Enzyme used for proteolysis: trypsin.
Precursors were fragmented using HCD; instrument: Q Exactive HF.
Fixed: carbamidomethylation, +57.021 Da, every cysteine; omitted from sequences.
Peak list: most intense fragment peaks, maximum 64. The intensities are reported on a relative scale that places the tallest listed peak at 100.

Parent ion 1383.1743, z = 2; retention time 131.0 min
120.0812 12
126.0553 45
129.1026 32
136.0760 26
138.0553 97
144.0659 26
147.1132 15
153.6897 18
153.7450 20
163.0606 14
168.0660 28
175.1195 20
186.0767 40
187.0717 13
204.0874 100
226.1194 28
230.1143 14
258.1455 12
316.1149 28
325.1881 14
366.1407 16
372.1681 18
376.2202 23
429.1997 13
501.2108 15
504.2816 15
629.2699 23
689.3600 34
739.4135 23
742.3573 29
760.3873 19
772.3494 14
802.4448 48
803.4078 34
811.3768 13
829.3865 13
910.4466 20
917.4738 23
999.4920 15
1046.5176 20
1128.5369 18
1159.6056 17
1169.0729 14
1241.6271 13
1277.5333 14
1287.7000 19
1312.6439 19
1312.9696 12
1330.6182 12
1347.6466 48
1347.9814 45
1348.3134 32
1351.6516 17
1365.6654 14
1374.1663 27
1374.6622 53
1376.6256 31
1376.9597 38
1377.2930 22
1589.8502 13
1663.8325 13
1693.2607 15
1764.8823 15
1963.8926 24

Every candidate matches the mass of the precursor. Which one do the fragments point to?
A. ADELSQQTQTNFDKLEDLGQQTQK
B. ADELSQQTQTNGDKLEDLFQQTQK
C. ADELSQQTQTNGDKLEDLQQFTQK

A, peptide ADELSQQTQTNFDKLEDLGQQTQK. b and y ion matches: 18 for A, 11 for B and 10 for C.

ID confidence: 0.99
Annotation: 120.0812 immonium F, 129.1026 y1-H2O, 147.1132 y1, 187.0717 b2, 258.1455 y2-NH3, 316.1149 b3, 376.2202 y3, 429.1997 b4, 504.2816 y4, 689.3600 y6, 772.3494 b7, 802.4448 y7, 917.4738 y8, 1046.5176 y9, 1159.6056 y10, 1169.0729 y20++, 1287.7000 y11, 1347.6466 y23++, 1374.1663 p-H2O++, 1374.6622 p-NH3++, 1663.8325 y14, 1764.8823 y15, 1963.8926 b17